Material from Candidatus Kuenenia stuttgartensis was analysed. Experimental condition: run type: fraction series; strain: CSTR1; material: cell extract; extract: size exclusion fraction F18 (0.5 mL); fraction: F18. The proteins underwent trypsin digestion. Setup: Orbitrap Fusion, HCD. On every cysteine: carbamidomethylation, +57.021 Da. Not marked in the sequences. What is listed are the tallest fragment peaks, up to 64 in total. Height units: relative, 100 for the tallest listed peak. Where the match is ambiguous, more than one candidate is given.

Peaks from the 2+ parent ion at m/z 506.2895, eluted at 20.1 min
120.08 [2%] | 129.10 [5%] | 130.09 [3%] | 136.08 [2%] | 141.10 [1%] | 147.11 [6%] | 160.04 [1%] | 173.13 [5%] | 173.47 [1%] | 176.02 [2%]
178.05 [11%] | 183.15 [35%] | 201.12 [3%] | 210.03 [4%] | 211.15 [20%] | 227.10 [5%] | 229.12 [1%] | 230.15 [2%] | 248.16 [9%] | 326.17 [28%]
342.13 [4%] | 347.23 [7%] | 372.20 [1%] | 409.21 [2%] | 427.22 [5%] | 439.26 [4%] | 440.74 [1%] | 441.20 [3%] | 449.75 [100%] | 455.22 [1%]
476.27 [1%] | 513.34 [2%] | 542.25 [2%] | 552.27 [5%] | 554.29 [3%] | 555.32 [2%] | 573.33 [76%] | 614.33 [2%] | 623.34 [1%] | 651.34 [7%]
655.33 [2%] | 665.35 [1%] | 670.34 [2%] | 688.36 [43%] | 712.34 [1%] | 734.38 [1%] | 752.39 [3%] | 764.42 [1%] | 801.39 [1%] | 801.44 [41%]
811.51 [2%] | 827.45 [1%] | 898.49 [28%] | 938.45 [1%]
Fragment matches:
* 129.10 = y1-H2O+
* 130.09 = y1-NH3+
* 147.11 = y1+
* 173.13 = internal VT-CO
* 183.15 = a2+
* 201.12 = internal VT
* 211.15 = b2+
* 227.10 = internal PE
* 229.12 = internal LD
* 230.15 = y2-H2O+
* 248.16 = y2+
* 326.17 = internal PLD
* 342.13 = internal DPE
* 347.23 = y3+
* 427.22 = internal PEVT
* 439.26 = b4+
* 440.74 = y8-H2O++
* 441.20 = internal DPEV
* 449.75 = y8++
* 455.22 = internal LDPE
* 476.27 = y4+
* 552.27 = internal PLDPE
* 555.32 = y5-H2O+
* 573.33 = y5+
* 651.34 = internal PLDPEV
* 665.35 = b6+
* 670.34 = y6-H2O+
* 688.36 = y6+
* 764.42 = b7+
* 801.44 = y7+
* 898.49 = y8+
Possible identities:
1. IPLDPEVTK	almost certain, 99%
Theoretical neutral mass: 1010.5648 Da
Precursor mass error: -0.4 ppm
Share of listed intensity explained: 90%
Cleavages seen: 8 of 8
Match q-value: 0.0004
Precursor neutral mass: 1010.564 Da
Stretches of unproven order: none